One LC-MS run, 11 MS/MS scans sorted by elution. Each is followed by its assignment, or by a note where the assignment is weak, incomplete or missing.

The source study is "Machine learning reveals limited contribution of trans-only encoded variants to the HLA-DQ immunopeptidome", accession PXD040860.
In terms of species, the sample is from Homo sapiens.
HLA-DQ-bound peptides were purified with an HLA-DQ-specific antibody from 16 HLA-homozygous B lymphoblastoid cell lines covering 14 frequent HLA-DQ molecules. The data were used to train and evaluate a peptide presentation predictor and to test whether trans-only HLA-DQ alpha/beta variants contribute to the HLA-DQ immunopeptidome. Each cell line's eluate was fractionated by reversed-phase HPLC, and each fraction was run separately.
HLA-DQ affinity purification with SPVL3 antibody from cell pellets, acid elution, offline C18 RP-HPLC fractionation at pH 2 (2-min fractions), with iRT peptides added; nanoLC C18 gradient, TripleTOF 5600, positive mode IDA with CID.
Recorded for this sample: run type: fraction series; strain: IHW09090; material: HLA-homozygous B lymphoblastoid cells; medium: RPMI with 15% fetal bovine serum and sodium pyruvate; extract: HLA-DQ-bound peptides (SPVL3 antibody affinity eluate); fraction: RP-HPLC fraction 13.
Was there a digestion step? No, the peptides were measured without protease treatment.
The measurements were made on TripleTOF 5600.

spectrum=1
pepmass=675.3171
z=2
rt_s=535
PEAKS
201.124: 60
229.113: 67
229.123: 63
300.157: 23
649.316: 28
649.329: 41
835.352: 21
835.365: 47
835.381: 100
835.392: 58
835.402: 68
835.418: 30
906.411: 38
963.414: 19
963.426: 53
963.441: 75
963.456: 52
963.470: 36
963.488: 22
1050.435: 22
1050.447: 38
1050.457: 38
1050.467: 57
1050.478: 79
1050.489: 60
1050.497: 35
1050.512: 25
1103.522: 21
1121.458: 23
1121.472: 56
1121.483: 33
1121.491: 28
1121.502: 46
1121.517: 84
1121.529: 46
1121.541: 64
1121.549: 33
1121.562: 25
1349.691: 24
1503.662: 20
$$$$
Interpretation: VEASGAGEARASTGS
Confidence: 0.90
Precursor error: -1.7 ppm; Explained intensity: 30%
Ion assignments:
201.124  a2
229.123  b2
300.157  b3
649.329  y7
835.392  y9
906.411  y10
963.456  y11
1050.478  y12
1103.522  y13-H2O
1121.517  y13

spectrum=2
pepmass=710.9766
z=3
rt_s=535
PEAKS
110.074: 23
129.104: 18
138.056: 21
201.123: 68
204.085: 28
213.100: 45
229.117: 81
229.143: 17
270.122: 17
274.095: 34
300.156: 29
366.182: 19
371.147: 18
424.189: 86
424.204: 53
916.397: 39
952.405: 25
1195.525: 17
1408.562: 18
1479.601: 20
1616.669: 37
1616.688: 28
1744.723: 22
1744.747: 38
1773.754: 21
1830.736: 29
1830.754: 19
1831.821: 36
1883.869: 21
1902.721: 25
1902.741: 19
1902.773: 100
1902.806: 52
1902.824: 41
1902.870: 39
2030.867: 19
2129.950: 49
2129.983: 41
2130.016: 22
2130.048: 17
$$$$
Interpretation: VEASGAGEARASTGSSDSSPGGHG
Confidence: 0.90
Precursor error: -6.1 ppm; Explained intensity: 39%
Ion assignments:
110.074  H immonium
201.123  a2
213.100  y2
229.117  b2
270.122  y3
300.156  b3
424.189  y5
916.397  y21^2
1616.688  y18
1744.747  y20
1831.821  y21
1902.824  y22

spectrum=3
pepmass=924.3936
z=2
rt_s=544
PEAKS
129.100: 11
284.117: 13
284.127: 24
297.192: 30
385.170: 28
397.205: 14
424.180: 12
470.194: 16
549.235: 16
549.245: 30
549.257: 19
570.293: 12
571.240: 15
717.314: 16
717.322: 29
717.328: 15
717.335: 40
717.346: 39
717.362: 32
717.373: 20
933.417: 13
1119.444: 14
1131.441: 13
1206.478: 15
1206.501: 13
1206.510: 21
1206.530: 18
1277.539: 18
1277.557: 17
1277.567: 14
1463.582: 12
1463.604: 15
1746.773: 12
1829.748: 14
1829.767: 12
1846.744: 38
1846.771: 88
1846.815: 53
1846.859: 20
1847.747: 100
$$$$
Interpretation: TPADGEASGESEPAKGSEE
Confidence: 0.90
Precursor error: +1.2 ppm; Explained intensity: 31%
Ion assignments:
284.127  PAD internal
297.192  PAK internal
385.170  b4
424.180  b5-H2O
470.194  PADGE internal
549.257  y5
570.293  PAKGSE internal
571.240  b6
717.346  y7
933.417  y9
1119.444  y11
1131.441  b12
1206.510  y12
1277.557  y13
1463.604  y15
1746.773  y18

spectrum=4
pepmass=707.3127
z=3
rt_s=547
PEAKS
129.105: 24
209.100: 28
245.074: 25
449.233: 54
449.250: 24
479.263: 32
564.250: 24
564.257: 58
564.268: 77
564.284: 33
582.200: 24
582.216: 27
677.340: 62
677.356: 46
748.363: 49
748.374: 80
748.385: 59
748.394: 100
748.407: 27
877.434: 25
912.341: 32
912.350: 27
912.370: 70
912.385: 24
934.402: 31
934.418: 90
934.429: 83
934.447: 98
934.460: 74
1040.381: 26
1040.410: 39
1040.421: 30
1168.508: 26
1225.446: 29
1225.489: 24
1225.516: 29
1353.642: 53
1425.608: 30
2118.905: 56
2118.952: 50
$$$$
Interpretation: EPDEEKSDQQGEALDSSQK
Confidence: 0.90
Precursor error: -1.2 ppm; Explained intensity: 32%
Ion assignments:
129.105  y1-H2O
209.100  b2-H2O
449.233  y4
564.257  y5
582.200  b5-H2O
677.340  y6
748.385  y7
877.434  y8
912.350  b8-H2O
934.447  y9
1040.421  b9-H2O
1168.508  b10-H2O
1225.489  b11-H2O
1425.608  b13-H2O

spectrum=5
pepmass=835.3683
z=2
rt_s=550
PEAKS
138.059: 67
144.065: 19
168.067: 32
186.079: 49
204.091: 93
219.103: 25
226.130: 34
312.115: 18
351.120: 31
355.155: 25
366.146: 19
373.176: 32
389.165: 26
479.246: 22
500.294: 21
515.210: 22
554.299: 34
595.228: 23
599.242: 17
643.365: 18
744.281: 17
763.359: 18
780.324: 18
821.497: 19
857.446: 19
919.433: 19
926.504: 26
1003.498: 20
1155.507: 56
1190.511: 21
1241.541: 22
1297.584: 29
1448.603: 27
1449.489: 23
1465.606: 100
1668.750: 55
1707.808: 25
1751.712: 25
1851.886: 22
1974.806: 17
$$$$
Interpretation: GEEGAAGGDPQEAKPQE
Confidence: 0.60
Also possible: none of these (0.40)
Ion assignments:
355.155  y3-H2O
373.176  y3
515.210  b6
554.299  y5-H2O
744.281  b9
1155.507  y11
1297.584  b14
1465.606  y15-H2O

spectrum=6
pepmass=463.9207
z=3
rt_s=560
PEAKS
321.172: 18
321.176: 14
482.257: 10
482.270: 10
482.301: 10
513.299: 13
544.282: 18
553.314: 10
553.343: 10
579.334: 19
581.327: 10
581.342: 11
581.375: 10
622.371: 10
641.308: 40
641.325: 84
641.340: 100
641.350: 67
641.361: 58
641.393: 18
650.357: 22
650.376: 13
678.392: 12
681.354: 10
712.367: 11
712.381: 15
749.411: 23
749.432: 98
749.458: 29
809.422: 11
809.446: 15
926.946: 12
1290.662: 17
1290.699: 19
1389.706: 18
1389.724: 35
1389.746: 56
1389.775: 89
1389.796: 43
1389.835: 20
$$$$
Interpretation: VPAKGGAPAPSRGPQ
Confidence: 0.90
Precursor error: -8.7 ppm; Explained intensity: 37%
Ion assignments:
321.172  y6^2
482.270  PAKGGA internal
544.282  y5
553.343  a7
581.342  b7
641.340  y6
678.392  b8
712.367  y7
749.432  b9
809.422  y8
1290.699  y14
1389.775  prec

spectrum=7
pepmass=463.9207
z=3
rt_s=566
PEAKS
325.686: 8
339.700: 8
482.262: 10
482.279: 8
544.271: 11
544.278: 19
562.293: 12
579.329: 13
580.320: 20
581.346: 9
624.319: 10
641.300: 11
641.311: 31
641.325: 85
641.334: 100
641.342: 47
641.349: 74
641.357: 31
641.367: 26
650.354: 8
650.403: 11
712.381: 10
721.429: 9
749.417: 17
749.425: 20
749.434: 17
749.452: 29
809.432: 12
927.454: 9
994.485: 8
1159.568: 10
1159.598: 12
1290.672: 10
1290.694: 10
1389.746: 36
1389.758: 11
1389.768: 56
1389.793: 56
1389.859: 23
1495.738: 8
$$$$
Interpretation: VPAKGGAPAPSRGPQ
Confidence: 0.90
Precursor error: -8.7 ppm; Explained intensity: 25%
Ion assignments:
339.700  b8^2
482.279  PAKGGA internal
544.278  y5
581.346  b7
624.319  y6-NH3
641.334  y6
712.381  y7
721.429  a9
749.434  b9
809.432  y8
994.485  y11
1290.694  y14
1389.758  prec

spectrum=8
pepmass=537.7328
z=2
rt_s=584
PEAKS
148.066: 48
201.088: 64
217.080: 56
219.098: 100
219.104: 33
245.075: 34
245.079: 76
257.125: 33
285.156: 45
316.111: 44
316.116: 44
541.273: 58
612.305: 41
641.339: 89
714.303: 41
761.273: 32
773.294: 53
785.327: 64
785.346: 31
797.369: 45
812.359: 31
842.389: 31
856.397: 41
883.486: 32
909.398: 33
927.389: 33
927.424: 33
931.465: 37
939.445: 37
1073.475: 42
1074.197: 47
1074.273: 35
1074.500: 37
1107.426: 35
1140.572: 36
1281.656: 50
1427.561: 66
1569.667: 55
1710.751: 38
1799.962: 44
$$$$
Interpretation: DEAAGGAAAAAAE
Confidence: 0.95
Precursor error: -10.7 ppm; Explained intensity: 33%
Ion assignments:
148.066  y1
201.088  y2-H2O
217.080  a2
219.098  y2
245.075  b2
257.125  AAGG internal
285.156  AAAA internal
316.116  b3
714.303  b9
785.346  b10
856.397  b11
909.398  b12-H2O
927.424  b12

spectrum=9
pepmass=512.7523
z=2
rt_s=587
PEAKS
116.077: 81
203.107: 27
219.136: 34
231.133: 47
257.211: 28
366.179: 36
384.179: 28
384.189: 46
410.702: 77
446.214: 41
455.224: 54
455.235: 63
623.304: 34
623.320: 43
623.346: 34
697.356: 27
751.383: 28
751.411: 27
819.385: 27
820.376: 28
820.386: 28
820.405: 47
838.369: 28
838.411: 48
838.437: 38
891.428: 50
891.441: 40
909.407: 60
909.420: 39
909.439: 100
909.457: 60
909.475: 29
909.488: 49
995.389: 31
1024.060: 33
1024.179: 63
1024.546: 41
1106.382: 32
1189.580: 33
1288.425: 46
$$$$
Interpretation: APGSAAPAAGSAP
Confidence: 0.95
Precursor error: -8.3 ppm; Explained intensity: 25%
Ion assignments:
366.179  b5-H2O
384.189  b5
455.224  b6
623.320  b8
751.383  b10
820.386  b11-H2O
838.411  b11
891.428  b12-H2O
909.439  b12

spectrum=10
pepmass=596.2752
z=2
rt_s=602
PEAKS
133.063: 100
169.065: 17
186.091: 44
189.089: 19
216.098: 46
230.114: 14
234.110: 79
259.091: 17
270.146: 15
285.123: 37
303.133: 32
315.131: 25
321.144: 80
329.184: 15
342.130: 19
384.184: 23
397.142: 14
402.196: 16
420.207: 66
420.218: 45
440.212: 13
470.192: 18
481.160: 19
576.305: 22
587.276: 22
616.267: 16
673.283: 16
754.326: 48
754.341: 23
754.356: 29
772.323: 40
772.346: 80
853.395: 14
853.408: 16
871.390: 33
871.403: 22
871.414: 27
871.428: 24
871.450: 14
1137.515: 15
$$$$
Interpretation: GQEETAGVVSTN
Confidence: 0.99
Precursor error: -4.7 ppm; Explained intensity: 64%
Ion assignments:
133.063  y1
169.065  b2-NH3
186.091  b2
189.089  ST internal
216.098  y2-H2O
230.114  TAG internal
234.110  y2
259.091  EE internal
303.133  y3-H2O
315.131  b3
321.144  y3
329.184  TAGV internal
402.196  y4-H2O
420.207  y4
576.305  y6
587.276  prec-H2O^2
616.267  b6
673.283  b7
754.341  b8-H2O
772.346  b8
853.408  b9-H2O
871.414  b9

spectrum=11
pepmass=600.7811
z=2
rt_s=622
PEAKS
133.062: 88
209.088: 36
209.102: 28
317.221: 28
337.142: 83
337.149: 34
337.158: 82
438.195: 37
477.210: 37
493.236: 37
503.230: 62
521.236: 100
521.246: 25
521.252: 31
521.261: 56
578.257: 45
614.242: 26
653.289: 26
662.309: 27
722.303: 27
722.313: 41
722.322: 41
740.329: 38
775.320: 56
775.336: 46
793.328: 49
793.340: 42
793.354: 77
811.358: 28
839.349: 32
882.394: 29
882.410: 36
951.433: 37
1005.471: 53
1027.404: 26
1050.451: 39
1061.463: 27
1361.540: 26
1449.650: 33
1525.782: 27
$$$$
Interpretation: [-17.0265]-QPQTTGGSAASVN
Confidence: 0.90
Precursor error: +4.8 ppm; Explained intensity: 38%
Ion assignments:
133.062  y1
209.088  b2
337.149  b3
438.195  b4
521.236  b5-H2O
578.257  b6-H2O
653.289  b7
662.309  y8
722.313  b8-H2O
740.329  b8
793.354  b9-H2O
811.358  b9
882.394  b10
951.433  b11-H2O